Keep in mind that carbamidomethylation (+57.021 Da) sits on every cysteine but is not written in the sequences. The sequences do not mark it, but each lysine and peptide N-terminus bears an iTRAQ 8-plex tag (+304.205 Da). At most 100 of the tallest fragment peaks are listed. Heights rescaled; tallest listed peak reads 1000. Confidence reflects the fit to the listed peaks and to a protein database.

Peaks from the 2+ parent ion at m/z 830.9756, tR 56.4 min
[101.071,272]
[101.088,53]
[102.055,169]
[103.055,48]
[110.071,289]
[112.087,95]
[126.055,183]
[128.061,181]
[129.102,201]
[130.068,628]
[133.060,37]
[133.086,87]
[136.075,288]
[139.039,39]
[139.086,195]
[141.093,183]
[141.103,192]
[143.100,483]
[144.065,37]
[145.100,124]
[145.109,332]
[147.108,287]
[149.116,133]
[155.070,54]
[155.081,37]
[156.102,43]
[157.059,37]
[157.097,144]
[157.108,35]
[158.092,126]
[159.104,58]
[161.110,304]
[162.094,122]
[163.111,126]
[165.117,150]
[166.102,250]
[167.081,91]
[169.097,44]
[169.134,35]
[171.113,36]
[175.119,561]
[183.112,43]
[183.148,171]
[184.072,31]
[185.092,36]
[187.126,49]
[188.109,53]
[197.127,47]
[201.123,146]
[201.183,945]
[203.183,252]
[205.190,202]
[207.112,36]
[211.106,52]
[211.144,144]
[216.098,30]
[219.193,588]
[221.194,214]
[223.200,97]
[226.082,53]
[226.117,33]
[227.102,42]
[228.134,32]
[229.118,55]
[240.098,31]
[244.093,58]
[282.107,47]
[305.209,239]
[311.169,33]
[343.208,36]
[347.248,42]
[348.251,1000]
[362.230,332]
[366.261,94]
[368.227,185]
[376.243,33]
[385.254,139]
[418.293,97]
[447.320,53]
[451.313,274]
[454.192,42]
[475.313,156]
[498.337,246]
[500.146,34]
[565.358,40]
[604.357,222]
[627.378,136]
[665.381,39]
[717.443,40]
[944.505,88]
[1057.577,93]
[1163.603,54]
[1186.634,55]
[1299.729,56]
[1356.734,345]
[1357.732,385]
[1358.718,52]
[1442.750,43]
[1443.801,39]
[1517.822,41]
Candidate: GLELSTEELPIR - high
PTMs: only the fixed ones; Error: +1.0 ppm; Intensity explained: 20%; From protein: Eukaryotic translation initiation factor 2 subunit 1 (eIF2alpha, P41374); Location: 213-224; Species: Drosophila melanogaster; Measured neutral mass: 1659.937 Da
Ions assigned: 102.06 imm(E); 112.09 imm(R-NH3); 157.11 y1-H2O; 158.09 y1-NH3; 175.12 y1; 305.21 whole tag; 362.23 b1; 368.23 y3-NH3; 385.25 y3; 447.32 a2; 475.31 b2; 498.34 y4; 604.36 b3; 627.38 y5; 717.44 b4; 944.51 y8; 1057.58 y9; 1163.60 b8; 1186.63 y10; 1299.73 y11

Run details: In terms of species, the sample is from Drosophila melanogaster. Conditions of this sample: material: male reproductive system (testis, accessory gland, ejaculatory duct, ejaculatory bulb); extract: TiO2 phosphopeptide enrichment; mixed conditions: Wolbachia wMel-infected and uninfected males, 3 replicates each. Enzymatic digestion was performed using trypsin. The spectra come from Q Exactive HF, and fragmentation was by HCD.